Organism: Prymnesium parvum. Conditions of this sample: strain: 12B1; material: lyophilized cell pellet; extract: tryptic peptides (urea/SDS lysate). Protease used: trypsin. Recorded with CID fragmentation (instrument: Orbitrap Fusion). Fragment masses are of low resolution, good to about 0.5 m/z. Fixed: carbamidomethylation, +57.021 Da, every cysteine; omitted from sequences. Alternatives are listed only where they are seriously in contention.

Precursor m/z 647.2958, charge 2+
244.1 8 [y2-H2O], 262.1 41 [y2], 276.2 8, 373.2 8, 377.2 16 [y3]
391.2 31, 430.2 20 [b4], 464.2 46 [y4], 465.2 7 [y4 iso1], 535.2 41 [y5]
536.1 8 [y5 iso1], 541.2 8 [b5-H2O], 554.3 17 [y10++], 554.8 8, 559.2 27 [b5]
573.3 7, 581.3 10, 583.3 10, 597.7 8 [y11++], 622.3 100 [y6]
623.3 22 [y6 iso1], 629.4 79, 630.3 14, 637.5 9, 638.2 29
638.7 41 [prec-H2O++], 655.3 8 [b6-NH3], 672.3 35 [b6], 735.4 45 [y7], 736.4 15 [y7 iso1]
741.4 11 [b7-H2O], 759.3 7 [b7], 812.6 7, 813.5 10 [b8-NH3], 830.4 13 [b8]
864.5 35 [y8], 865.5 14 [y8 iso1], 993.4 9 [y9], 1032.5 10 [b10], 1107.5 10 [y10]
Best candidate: VSNEELSASDSR
P(correct): 99%
Chemical formula: C50H84N16O24
Matched intensity: 74%
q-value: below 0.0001
Taxon: Prymnesium parvum
Neutral mass: 1292.577 Da
Order not fixed by the main ion series: S11-R12